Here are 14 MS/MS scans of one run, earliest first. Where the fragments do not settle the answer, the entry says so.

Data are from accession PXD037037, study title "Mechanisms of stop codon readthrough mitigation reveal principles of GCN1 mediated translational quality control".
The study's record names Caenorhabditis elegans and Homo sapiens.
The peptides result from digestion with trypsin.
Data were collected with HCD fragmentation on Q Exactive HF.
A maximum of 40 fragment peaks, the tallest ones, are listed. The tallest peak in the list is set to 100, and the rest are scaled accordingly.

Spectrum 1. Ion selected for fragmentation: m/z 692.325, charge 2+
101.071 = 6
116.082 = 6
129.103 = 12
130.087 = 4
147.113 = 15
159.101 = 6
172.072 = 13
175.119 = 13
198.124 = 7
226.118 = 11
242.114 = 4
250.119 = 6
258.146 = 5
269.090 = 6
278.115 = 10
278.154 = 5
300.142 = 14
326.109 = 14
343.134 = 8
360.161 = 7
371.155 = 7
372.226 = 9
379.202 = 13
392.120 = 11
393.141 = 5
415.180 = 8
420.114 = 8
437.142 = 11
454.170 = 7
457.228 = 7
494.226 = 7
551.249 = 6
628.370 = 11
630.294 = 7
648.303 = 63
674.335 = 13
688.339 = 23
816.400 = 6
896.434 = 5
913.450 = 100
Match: GNNGQPGAP(ox)AQSGGR (35%)
Peak assignments:
101.071 = 6 "imm Q"
116.082 = 6 "?"
129.103 = 12 "?"
130.087 = 4 "?"
147.113 = 15 "?"
159.101 = 6 "?"
172.072 = 13 "b_2"
175.119 = 13 "y_1"
198.124 = 7 "internal QP-CO"
226.118 = 11 "internal QP"
242.114 = 4 "internal GAP(ox)"
250.119 = 6 "?"
258.146 = 5 "?"
269.090 = 6 "b_3-NH3"
278.115 = 10 "?"
278.154 = 5 "?"
300.142 = 14 "?"
326.109 = 14 "b_4-NH3"
343.134 = 8 "b_4"
360.161 = 7 "?"
371.155 = 7 "?"
372.226 = 9 "?"
379.202 = 13 "?"
392.120 = 11 "?"
393.141 = 5 "?"
415.180 = 8 "?"
420.114 = 8 "?"
437.142 = 11 "?"
454.170 = 7 "b_5-NH3"
457.228 = 7 "y_10(2+)"
494.226 = 7 "?"
551.249 = 6 "?"
628.370 = 11 "?"
630.294 = 7 "?"
648.303 = 63 "?"
674.335 = 13 "?"
688.339 = 23 "y_7"
816.400 = 6 "y_9"
896.434 = 5 "?"
913.450 = 100 "y_10"

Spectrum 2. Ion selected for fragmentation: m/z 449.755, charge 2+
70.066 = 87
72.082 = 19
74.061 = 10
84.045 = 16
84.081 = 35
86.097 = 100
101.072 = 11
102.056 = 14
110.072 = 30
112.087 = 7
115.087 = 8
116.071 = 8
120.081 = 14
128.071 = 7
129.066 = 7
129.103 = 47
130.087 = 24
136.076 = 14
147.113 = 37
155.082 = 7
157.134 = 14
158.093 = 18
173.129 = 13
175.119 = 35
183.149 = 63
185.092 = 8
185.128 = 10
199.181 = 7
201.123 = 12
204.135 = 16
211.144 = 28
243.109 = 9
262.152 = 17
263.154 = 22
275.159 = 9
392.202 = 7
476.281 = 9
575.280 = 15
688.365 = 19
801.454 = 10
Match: PLINQEGK (99%)
Peak assignments:
70.066 = 87 "imm P"
72.082 = 19 "?"
74.061 = 10 "?"
84.045 = 16 "imm E-H2O"
84.081 = 35 "imm K-NH3"
86.097 = 100 "imm L/I"
101.072 = 11 "imm Q"
102.056 = 14 "imm E"
110.072 = 30 "?"
112.087 = 7 "?"
115.087 = 8 "?"
116.071 = 8 "?"
120.081 = 14 "?"
128.071 = 7 "?"
129.066 = 7 "?"
129.103 = 47 "y_1-H2O"
130.087 = 24 "y_1-NH3"
136.076 = 14 "?"
147.113 = 37 "y_1"
155.082 = 7 "?"
157.134 = 14 "?"
158.093 = 18 "?"
173.129 = 13 "?"
175.119 = 35 "?"
183.149 = 63 "a_2"
185.092 = 8 "?"
185.128 = 10 "?"
199.181 = 7 "?"
201.123 = 12 "?"
204.135 = 16 "y_2"
211.144 = 28 "b_2"
243.109 = 9 "internal NQ"
262.152 = 17 "?"
263.154 = 22 "?"
275.159 = 9 "?"
392.202 = 7 "?"
476.281 = 9 "?"
575.280 = 15 "y_5"
688.365 = 19 "y_6"
801.454 = 10 "y_7"

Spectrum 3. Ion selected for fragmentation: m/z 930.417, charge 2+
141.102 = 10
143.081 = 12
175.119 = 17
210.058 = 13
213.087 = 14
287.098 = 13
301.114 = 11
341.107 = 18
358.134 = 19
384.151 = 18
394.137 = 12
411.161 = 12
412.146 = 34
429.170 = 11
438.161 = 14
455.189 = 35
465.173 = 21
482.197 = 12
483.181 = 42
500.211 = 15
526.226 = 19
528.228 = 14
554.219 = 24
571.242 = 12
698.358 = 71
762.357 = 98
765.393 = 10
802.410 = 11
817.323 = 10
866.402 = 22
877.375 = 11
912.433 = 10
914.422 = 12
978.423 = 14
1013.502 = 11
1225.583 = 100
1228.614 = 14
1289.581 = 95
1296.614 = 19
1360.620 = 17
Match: AAGNDAAPDVTDPSQM(ox)QR (80%); alternatively AAGNDAAPDVTDP(ox)SQMQR (10%)
Same sequence; the site is what is uncertain.
Peak assignments, assuming the first:
141.102 = 10 "?"
143.081 = 12 "b_2"
175.119 = 17 "y_1"
210.058 = 13 "?"
213.087 = 14 "internal PD"
287.098 = 13 "internal GND"
301.114 = 11 "internal NDA"
341.107 = 18 "?"
358.134 = 19 "internal AGND"
384.151 = 18 "?"
394.137 = 12 "?"
411.161 = 12 "b_5-H2O"
412.146 = 34 "b_5-NH3"
429.170 = 11 "b_5"
438.161 = 14 "?"
455.189 = 35 "?"
465.173 = 21 "?"
482.197 = 12 "b_6-H2O"
483.181 = 42 "b_6-NH3"
500.211 = 15 "b_6"
526.226 = 19 "?"
528.228 = 14 "internal PDVTD"
554.219 = 24 "b_7-NH3"
571.242 = 12 "b_7"
698.358 = 71 "y_6-CH4SO"
762.357 = 98 "y_6"
765.393 = 10 "?"
802.410 = 11 "?"
817.323 = 10 "?"
866.402 = 22 "?"
877.375 = 11 "y_7"
912.433 = 10 "?"
914.422 = 12 "?"
978.423 = 14 "y_8"
1013.502 = 11 "y_9-CH4SO"
1225.583 = 100 "y_11-CH4SO"
1228.614 = 14 "?"
1289.581 = 95 "y_11"
1296.614 = 19 "y_12-CH4SO"
1360.620 = 17 "y_12"

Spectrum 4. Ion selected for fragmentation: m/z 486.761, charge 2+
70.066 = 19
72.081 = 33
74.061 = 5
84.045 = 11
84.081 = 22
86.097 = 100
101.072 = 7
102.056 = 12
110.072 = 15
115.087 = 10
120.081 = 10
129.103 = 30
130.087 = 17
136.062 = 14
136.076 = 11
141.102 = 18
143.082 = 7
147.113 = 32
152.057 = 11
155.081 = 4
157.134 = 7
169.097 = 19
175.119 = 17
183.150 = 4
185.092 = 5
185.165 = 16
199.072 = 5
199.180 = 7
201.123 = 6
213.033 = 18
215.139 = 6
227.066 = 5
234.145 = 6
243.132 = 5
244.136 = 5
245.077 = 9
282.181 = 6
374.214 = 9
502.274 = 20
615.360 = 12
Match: DELLQQAR (80%); alternatively EDLLQQAR (5%)
More than one sequence is compatible with the scan.
Peak assignments, assuming the first:
70.066 = 19 "?"
72.081 = 33 "?"
74.061 = 5 "?"
84.045 = 11 "imm E-H2O"
84.081 = 22 "?"
86.097 = 100 "imm L/I"
101.072 = 7 "imm Q"
102.056 = 12 "imm E"
110.072 = 15 "?"
115.087 = 10 "?"
120.081 = 10 "?"
129.103 = 30 "?"
130.087 = 17 "?"
136.062 = 14 "?"
136.076 = 11 "?"
141.102 = 18 "?"
143.082 = 7 "?"
147.113 = 32 "?"
152.057 = 11 "?"
155.081 = 4 "?"
157.134 = 7 "?"
169.097 = 19 "?"
175.119 = 17 "y_1"
183.150 = 4 "?"
185.092 = 5 "?"
185.165 = 16 "?"
199.072 = 5 "?"
199.180 = 7 "?"
201.123 = 6 "?"
213.033 = 18 "?"
215.139 = 6 "?"
227.066 = 5 "b_2-H2O"
234.145 = 6 "?"
243.132 = 5 "?"
244.136 = 5 "?"
245.077 = 9 "b_2"
282.181 = 6 "?"
374.214 = 9 "y_3"
502.274 = 20 "y_4"
615.360 = 12 "y_5"

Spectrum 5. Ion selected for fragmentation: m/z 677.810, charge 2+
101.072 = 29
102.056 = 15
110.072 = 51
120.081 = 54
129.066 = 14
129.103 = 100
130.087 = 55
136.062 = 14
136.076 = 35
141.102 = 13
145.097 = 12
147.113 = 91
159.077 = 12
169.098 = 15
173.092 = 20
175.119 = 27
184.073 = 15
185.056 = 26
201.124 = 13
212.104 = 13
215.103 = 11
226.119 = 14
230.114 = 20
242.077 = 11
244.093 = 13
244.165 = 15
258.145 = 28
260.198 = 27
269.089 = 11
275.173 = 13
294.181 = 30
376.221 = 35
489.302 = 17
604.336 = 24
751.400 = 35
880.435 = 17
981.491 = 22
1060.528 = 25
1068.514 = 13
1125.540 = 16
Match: NN(deam)GSTEFDLTQK (90%); alternatively N(deam)NGSTEFDLTQK (5%)
Same sequence; the site is what is uncertain.
Peak assignments, assuming the first:
101.072 = 29 "imm Q"
102.056 = 15 "imm E"
110.072 = 51 "?"
120.081 = 54 "imm F"
129.066 = 14 "?"
129.103 = 100 "y_1-H2O"
130.087 = 55 "y_1-NH3"
136.062 = 14 "?"
136.076 = 35 "?"
141.102 = 13 "?"
145.097 = 12 "?"
147.113 = 91 "y_1"
159.077 = 12 "?"
169.098 = 15 "?"
173.092 = 20 "?"
175.119 = 27 "?"
184.073 = 15 "?"
185.056 = 26 "?"
201.124 = 13 "?"
212.104 = 13 "internal TQ-H2O"
215.103 = 11 "?"
226.119 = 14 "?"
230.114 = 20 "internal TQ"
242.077 = 11 "?"
244.093 = 13 "?"
244.165 = 15 "?"
258.145 = 28 "y_2-NH3"
260.198 = 27 "?"
269.089 = 11 "b_3-H2O"
275.173 = 13 "y_2"
294.181 = 30 "?"
376.221 = 35 "y_3"
489.302 = 17 "y_4"
604.336 = 24 "y_5"
751.400 = 35 "y_6"
880.435 = 17 "y_7"
981.491 = 22 "y_8"
1060.528 = 25 "?"
1068.514 = 13 "y_9"
1125.540 = 16 "y_10"

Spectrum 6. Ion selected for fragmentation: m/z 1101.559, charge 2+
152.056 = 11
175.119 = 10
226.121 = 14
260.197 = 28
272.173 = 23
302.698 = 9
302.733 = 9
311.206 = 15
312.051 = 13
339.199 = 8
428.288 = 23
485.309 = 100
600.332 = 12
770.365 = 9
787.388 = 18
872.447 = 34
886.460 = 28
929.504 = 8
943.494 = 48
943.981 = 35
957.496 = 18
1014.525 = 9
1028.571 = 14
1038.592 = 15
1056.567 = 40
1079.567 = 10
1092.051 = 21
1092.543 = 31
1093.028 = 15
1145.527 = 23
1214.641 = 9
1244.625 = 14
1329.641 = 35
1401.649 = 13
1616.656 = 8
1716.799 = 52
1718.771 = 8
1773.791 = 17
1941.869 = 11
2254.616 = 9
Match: VTDSREVVAVTGDGTNDGPALK with an M+1 precursor (99%)
Peak assignments:
152.056 = 11 "?"
175.119 = 10 "?"
226.121 = 14 "internal GPA"
260.197 = 28 "y_2"
272.173 = 23 "?"
302.698 = 9 "?"
302.733 = 9 "?"
311.206 = 15 "?"
312.051 = 13 "?"
339.199 = 8 "internal GPAL"
428.288 = 23 "y_4"
485.309 = 100 "y_5"
600.332 = 12 "y_6"
770.365 = 9 "b_7-NH3"
787.388 = 18 "b_7"
872.447 = 34 "y_9"
886.460 = 28 "b_8"
929.504 = 8 "a_9"
943.494 = 48 "y_19(2+)"
943.981 = 35 "?"
957.496 = 18 "b_9"
1014.525 = 9 "?"
1028.571 = 14 "a_10"
1038.592 = 15 "?"
1056.567 = 40 "b_10"
1079.567 = 10 "?"
1092.051 = 21 "precursor-H2O(2+)"
1092.543 = 31 "precursor-NH3(2+)"
1093.028 = 15 "?"
1145.527 = 23 "y_12"
1214.641 = 9 "b_12"
1244.625 = 14 "y_13"
1329.641 = 35 "b_13"
1401.649 = 13 "?"
1616.656 = 8 "?"
1716.799 = 52 "b_17"
1718.771 = 8 "?"
1773.791 = 17 "b_18"
1941.869 = 11 "?"
2254.616 = 9 "?"

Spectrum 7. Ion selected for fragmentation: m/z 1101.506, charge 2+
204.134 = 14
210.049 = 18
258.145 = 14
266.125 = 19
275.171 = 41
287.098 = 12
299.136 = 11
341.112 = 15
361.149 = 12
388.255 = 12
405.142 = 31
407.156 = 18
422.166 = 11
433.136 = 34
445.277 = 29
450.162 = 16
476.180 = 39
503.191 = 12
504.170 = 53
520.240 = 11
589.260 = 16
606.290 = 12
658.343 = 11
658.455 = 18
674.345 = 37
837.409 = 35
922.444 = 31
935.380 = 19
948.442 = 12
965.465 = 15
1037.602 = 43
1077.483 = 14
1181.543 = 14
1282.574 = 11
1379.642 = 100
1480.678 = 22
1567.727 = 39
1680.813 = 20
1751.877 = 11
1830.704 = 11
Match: NN(deam)GYAISTPTSEQYGGDGIAGK with an M+1 precursor (90%)
Peak assignments:
204.134 = 14 "y_2"
210.049 = 18 "?"
258.145 = 14 "y_3-NH3"
266.125 = 19 "?"
275.171 = 41 "y_3"
287.098 = 12 "b_3"
299.136 = 11 "?"
341.112 = 15 "?"
361.149 = 12 "?"
388.255 = 12 "y_4"
405.142 = 31 "?"
407.156 = 18 "internal N(deam)GYA"
422.166 = 11 "a_4"
433.136 = 34 "b_4-NH3"
445.277 = 29 "y_5"
450.162 = 16 "b_4"
476.180 = 39 "?"
503.191 = 12 "b_5-H2O"
504.170 = 53 "b_5-NH3"
520.240 = 11 "?"
589.260 = 16 "?"
606.290 = 12 "?"
658.343 = 11 "?"
658.455 = 18 "?"
674.345 = 37 "y_8"
837.409 = 35 "y_9"
922.444 = 31 "?"
935.380 = 19 "?"
948.442 = 12 "y_10-NH3"
965.465 = 15 "y_10"
1037.602 = 43 "?"
1077.483 = 14 "y_11-NH3"
1181.543 = 14 "y_12"
1282.574 = 11 "y_13"
1379.642 = 100 "y_14"
1480.678 = 22 "y_15"
1567.727 = 39 "y_16"
1680.813 = 20 "y_17"
1751.877 = 11 "?"
1830.704 = 11 "?"

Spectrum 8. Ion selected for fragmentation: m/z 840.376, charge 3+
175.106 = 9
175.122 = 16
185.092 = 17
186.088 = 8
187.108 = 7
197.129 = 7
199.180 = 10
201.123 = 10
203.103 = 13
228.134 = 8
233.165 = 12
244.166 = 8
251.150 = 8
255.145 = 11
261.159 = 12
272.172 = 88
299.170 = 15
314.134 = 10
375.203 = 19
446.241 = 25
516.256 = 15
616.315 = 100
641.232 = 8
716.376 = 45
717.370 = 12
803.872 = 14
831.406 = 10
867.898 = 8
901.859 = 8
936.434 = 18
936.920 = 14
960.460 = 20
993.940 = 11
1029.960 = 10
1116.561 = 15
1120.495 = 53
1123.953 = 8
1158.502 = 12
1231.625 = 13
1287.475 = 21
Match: TTEEADHQMEDPFRDPFAEPR with an M+1 precursor (99%)
Peak assignments:
175.106 = 9 "a_2"
175.122 = 16 "y_1"
185.092 = 17 "b_2-H2O"
186.088 = 8 "?"
187.108 = 7 "?"
197.129 = 7 "?"
199.180 = 10 "?"
201.123 = 10 "?"
203.103 = 13 "b_2"
228.134 = 8 "?"
233.165 = 12 "?"
244.166 = 8 "?"
251.150 = 8 "?"
255.145 = 11 "y_2-NH3"
261.159 = 12 "?"
272.172 = 88 "y_2"
299.170 = 15 "?"
314.134 = 10 "b_3-H2O"
375.203 = 19 "?"
446.241 = 25 "?"
516.256 = 15 "internal DPFR"
616.315 = 100 "y_10(2+)"
641.232 = 8 "?"
716.376 = 45 "y_6"
717.370 = 12 "?"
803.872 = 14 "y_13(2+)"
831.406 = 10 "y_7"
867.898 = 8 "y_14(2+)"
901.859 = 8 "b_15(2+)"
936.434 = 18 "y_15(2+)"
936.920 = 14 "?"
960.460 = 20 "?"
993.940 = 11 "y_16(2+)"
1029.960 = 10 "?"
1116.561 = 15 "y_9-H2O"
1120.495 = 53 "?"
1123.953 = 8 "b_19(2+)"
1158.502 = 12 "y_19(2+)"
1231.625 = 13 "y_10"
1287.475 = 21 "b_11"

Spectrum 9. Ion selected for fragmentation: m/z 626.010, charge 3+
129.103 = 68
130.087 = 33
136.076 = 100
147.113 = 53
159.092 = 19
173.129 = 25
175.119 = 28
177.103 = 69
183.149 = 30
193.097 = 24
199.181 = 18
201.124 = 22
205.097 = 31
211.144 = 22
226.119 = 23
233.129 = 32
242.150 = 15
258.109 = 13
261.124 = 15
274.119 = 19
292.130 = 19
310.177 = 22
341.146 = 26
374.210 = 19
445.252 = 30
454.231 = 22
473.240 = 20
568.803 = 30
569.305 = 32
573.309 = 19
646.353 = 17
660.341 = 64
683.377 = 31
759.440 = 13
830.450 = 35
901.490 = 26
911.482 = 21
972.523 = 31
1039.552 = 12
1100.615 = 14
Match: GFSLQELKAAGISQAQAR with an M+1 precursor (99%)
Peak assignments:
129.103 = 68 "?"
130.087 = 33 "?"
136.076 = 100 "?"
147.113 = 53 "?"
159.092 = 19 "?"
173.129 = 25 "?"
175.119 = 28 "y_1"
177.103 = 69 "a_2"
183.149 = 30 "?"
193.097 = 24 "?"
199.181 = 18 "?"
201.124 = 22 "?"
205.097 = 31 "b_2"
211.144 = 22 "?"
226.119 = 23 "?"
233.129 = 32 "?"
242.150 = 15 "internal AGI"
258.109 = 13 "?"
261.124 = 15 "?"
274.119 = 19 "b_3-H2O"
292.130 = 19 "b_3"
310.177 = 22 "?"
341.146 = 26 "?"
374.210 = 19 "y_3"
445.252 = 30 "y_4"
454.231 = 22 "?"
473.240 = 20 "?"
568.803 = 30 "?"
569.305 = 32 "?"
573.309 = 19 "y_5"
646.353 = 17 "?"
660.341 = 64 "y_6"
683.377 = 31 "?"
759.440 = 13 "?"
830.450 = 35 "y_8"
901.490 = 26 "y_9"
911.482 = 21 "?"
972.523 = 31 "y_10"
1039.552 = 12 "?"
1100.615 = 14 "y_11"

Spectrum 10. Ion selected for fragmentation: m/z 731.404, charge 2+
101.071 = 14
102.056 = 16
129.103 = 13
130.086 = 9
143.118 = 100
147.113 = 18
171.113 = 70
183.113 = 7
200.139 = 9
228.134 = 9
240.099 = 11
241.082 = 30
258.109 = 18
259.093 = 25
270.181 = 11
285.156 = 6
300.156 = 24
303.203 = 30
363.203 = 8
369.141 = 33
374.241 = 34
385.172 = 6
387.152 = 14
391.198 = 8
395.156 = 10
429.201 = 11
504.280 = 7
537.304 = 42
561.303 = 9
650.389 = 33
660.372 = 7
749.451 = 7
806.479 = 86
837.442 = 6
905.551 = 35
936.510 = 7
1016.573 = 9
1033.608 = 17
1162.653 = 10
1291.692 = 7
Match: GIEEQVGVIYAGVK (99%)
Peak assignments:
101.071 = 14 "imm Q"
102.056 = 16 "imm E"
129.103 = 13 "y_1-H2O"
130.086 = 9 "y_1-NH3"
143.118 = 100 "a_2"
147.113 = 18 "y_1"
171.113 = 70 "b_2"
183.113 = 7 "?"
200.139 = 9 "internal QV-CO"
228.134 = 9 "internal QV"
240.099 = 11 "internal EQ-H2O"
241.082 = 30 "internal EE-H2O"
258.109 = 18 "internal EQ"
259.093 = 25 "internal EE"
270.181 = 11 "internal GVI"
285.156 = 6 "internal QVG"
300.156 = 24 "b_3"
303.203 = 30 "y_3"
363.203 = 8 "?"
369.141 = 33 "internal EEQ-H2O"
374.241 = 34 "y_4"
385.172 = 6 "?"
387.152 = 14 "internal EEQ"
391.198 = 8 "internal YAGV"
395.156 = 10 "?"
429.201 = 11 "b_4"
504.280 = 7 "?"
537.304 = 42 "y_5"
561.303 = 9 "?"
650.389 = 33 "y_6"
660.372 = 7 "?"
749.451 = 7 "y_7"
806.479 = 86 "y_8"
837.442 = 6 "?"
905.551 = 35 "y_9"
936.510 = 7 "?"
1016.573 = 9 "y_10-NH3"
1033.608 = 17 "y_10"
1162.653 = 10 "y_11"
1291.692 = 7 "y_12"

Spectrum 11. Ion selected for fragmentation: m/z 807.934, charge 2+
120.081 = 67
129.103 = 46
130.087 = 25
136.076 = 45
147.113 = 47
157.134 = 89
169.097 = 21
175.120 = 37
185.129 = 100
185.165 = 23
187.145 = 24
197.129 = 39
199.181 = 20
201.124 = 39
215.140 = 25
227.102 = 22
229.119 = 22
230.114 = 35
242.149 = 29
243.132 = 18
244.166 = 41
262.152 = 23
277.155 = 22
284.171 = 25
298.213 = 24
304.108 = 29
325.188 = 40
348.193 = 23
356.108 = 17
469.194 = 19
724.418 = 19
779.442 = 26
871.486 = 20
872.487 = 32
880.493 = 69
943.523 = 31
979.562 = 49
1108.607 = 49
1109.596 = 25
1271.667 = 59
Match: ITQYEVTYQLISR with an M+1 precursor (99%)
Peak assignments:
120.081 = 67 "?"
129.103 = 46 "?"
130.087 = 25 "?"
136.076 = 45 "imm Y"
147.113 = 47 "?"
157.134 = 89 "?"
169.097 = 21 "?"
175.120 = 37 "y_1"
185.129 = 100 "?"
185.165 = 23 "?"
187.145 = 24 "a_2"
197.129 = 39 "b_2-H2O"
199.181 = 20 "?"
201.124 = 39 "?"
215.140 = 25 "b_2"
227.102 = 22 "?"
229.119 = 22 "?"
230.114 = 35 "?"
242.149 = 29 "?"
243.132 = 18 "?"
244.166 = 41 "?"
262.152 = 23 "y_2"
277.155 = 22 "?"
284.171 = 25 "?"
298.213 = 24 "?"
304.108 = 29 "?"
325.188 = 40 "b_3-H2O"
348.193 = 23 "?"
356.108 = 17 "?"
469.194 = 19 "?"
724.418 = 19 "?"
779.442 = 26 "y_6"
871.486 = 20 "?"
872.487 = 32 "?"
880.493 = 69 "y_7"
943.523 = 31 "?"
979.562 = 49 "y_8"
1108.607 = 49 "y_9"
1109.596 = 25 "?"
1271.667 = 59 "y_10"

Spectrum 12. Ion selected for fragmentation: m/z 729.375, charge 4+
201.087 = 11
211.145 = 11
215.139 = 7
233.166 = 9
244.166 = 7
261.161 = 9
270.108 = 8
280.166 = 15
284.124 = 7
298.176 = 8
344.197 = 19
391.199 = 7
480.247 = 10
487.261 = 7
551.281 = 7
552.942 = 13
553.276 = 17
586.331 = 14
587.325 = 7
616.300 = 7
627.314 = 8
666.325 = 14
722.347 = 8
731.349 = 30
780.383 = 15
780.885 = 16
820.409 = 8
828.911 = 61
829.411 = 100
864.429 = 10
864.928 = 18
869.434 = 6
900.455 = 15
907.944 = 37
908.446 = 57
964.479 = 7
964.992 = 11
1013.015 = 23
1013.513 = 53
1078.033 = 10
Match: EATPVFIEPLSAPVETEEGGRAHFTAR with an M+3 precursor (90%)
Peak assignments:
201.087 = 11 "b_2"
211.145 = 11 "?"
215.139 = 7 "?"
233.166 = 9 "?"
244.166 = 7 "?"
261.161 = 9 "?"
270.108 = 8 "?"
280.166 = 15 "internal TPV-H2O"
284.124 = 7 "b_3-H2O"
298.176 = 8 "internal TPV"
344.197 = 19 "internal PVF"
391.199 = 7 "?"
480.247 = 10 "b_5-H2O"
487.261 = 7 "?"
551.281 = 7 "y_10(2+)"
552.942 = 13 "y_15(3+)"
553.276 = 17 "y_15(3+) M+1"
586.331 = 14 "?"
587.325 = 7 "?"
616.300 = 7 "?"
627.314 = 8 "b_6-H2O"
666.325 = 14 "y_12(2+)"
722.347 = 8 "?"
731.349 = 30 "?"
780.383 = 15 "y_14(2+)"
780.885 = 16 "y_14(2+) M+1"
820.409 = 8 "?"
828.911 = 61 "y_15(2+)"
829.411 = 100 "y_15(2+) M+1"
864.429 = 10 "y_16(2+)"
864.928 = 18 "y_16(2+) M+1"
869.434 = 6 "b_8-H2O"
900.455 = 15 "?"
907.944 = 37 "y_17(2+)"
908.446 = 57 "y_17(2+) M+1"
964.479 = 7 "y_18(2+)"
964.992 = 11 "?"
1013.015 = 23 "y_19(2+)"
1013.513 = 53 "y_19(2+) M+1"
1078.033 = 10 "?"

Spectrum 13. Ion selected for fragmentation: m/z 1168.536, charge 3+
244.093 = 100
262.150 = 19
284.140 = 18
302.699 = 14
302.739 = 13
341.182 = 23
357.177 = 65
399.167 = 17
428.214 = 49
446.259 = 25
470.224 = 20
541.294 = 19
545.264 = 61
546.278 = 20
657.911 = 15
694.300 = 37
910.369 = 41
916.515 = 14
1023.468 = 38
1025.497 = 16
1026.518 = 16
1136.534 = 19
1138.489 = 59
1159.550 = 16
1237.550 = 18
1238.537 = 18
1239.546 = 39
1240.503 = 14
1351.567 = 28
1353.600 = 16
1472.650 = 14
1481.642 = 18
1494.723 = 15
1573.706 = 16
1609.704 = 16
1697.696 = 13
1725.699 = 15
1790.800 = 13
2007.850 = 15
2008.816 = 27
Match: DQLALQDQLPDKEPWDEENVDLTDSESESR with an M+2 precursor (45%); alternatively DQLALQDQLPDKEPWDEEN(deam)VDLTDSESESR with an M+1 precursor (15%); alternatively DQLALQ(deam)DQLPDKEPWDEENVDLTDSESESR with an M+1 precursor (15%); alternatively DQLALQDQ(deam)LPDKEPWDEENVDLTDSESESR with an M+1 precursor (10%)
Either deamidation, or the instrument picked a heavier isotope.
Peak assignments, assuming the first:
244.093 = 100 "b_2"
262.150 = 19 "y_2"
284.140 = 18 "internal PW"
302.699 = 14 "?"
302.739 = 13 "?"
341.182 = 23 "internal PDK"
357.177 = 65 "b_3"
399.167 = 17 "internal PWD"
428.214 = 49 "b_4"
446.259 = 25 "?"
470.224 = 20 "internal PDKE"
541.294 = 19 "b_5"
545.264 = 61 "?"
546.278 = 20 "?"
657.911 = 15 "?"
694.300 = 37 "y_6"
910.369 = 41 "y_8"
916.515 = 14 "?"
1023.468 = 38 "y_9"
1025.497 = 16 "?"
1026.518 = 16 "?"
1136.534 = 19 "?"
1138.489 = 59 "y_10"
1159.550 = 16 "?"
1237.550 = 18 "y_11"
1238.537 = 18 "?"
1239.546 = 39 "?"
1240.503 = 14 "?"
1351.567 = 28 "?"
1353.600 = 16 "?"
1472.650 = 14 "y_25-NH3(2+)"
1481.642 = 18 "?"
1494.723 = 15 "b_13"
1573.706 = 16 "?"
1609.704 = 16 "y_14"
1697.696 = 13 "?"
1725.699 = 15 "?"
1790.800 = 13 "?"
2007.850 = 15 "y_17"
2008.816 = 27 "?"

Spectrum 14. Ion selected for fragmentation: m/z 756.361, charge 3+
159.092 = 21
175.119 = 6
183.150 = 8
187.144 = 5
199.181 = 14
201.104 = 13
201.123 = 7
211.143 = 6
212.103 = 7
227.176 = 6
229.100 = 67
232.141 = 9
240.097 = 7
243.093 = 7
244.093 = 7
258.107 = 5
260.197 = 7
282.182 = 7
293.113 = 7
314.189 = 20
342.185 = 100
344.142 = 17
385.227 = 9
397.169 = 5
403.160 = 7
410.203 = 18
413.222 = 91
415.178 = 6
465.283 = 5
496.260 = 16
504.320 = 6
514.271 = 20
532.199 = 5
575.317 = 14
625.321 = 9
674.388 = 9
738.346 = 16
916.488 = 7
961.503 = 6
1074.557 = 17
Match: EQYEIDQ(deam)WVSANQVTLEGR with an M+1 precursor (85%)
Peak assignments:
159.092 = 21 "imm W"
175.119 = 6 "y_1"
183.150 = 8 "?"
187.144 = 5 "?"
199.181 = 14 "?"
201.104 = 13 "?"
201.123 = 7 "?"
211.143 = 6 "?"
212.103 = 7 "?"
227.176 = 6 "?"
229.100 = 67 "?"
232.141 = 9 "y_2"
240.097 = 7 "b_2-H2O"
243.093 = 7 "?"
244.093 = 7 "?"
258.107 = 5 "b_2"
260.197 = 7 "?"
282.182 = 7 "?"
293.113 = 7 "?"
314.189 = 20 "?"
342.185 = 100 "?"
344.142 = 17 "?"
385.227 = 9 "?"
397.169 = 5 "?"
403.160 = 7 "b_3-H2O"
410.203 = 18 "?"
413.222 = 91 "?"
415.178 = 6 "?"
465.283 = 5 "?"
496.260 = 16 "?"
504.320 = 6 "?"
514.271 = 20 "?"
532.199 = 5 "?"
575.317 = 14 "y_5"
625.321 = 9 "?"
674.388 = 9 "y_6"
738.346 = 16 "?"
916.488 = 7 "y_8"
961.503 = 6 "?"
1074.557 = 17 "y_10"